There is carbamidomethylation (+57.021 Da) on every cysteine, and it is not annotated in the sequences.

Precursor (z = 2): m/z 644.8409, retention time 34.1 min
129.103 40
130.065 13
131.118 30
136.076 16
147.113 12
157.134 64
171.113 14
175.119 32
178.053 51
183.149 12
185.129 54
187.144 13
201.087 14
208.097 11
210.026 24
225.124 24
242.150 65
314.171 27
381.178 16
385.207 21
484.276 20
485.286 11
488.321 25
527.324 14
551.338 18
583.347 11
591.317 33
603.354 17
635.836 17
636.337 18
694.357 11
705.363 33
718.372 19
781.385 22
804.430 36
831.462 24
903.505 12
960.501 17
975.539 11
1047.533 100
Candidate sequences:
  LQSELDDLTVR	0.99
Theoretical neutral mass: 1287.6670 Da
Error: +0.2 ppm
Intensity explained: 35%
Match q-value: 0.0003
Source protein: Myosin-2 heavy chain (mhcA, P08799)
Protein positions: 1008-1018
Precursor neutral mass: 1287.667 Da
Peak assignments: y1 175.12; b2-NH3 225.12; b2 242.15; y4 488.32; y5 603.35; precursor-H2O++ 635.84; precursor-H2O++ 13C 636.34; y6 718.37; y7 831.46; y8 960.50; y9 1047.53
Probably co-isolated: ALEAVVNPIM(ox)SK/2 at m/z 644.35, with y1 147.11; b2 185.13; b3 314.17; y3 381.18; b4 385.21; b5 484.28; b6 583.35; y5 591.32; y6 705.36; y7 804.43; y8 903.51

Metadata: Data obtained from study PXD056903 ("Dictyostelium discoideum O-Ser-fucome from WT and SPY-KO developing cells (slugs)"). The sample derives from Dictyostelium discoideum. Sample details: strain: AX3; genotype: wild type; treatment: immunoprecipitation with anti-O-Ser-fucose antibody; extract: anti-FOS immunoprecipitate. Proteins were cut into peptides with trypsin. Acquisition: HCD on Q Exactive Plus.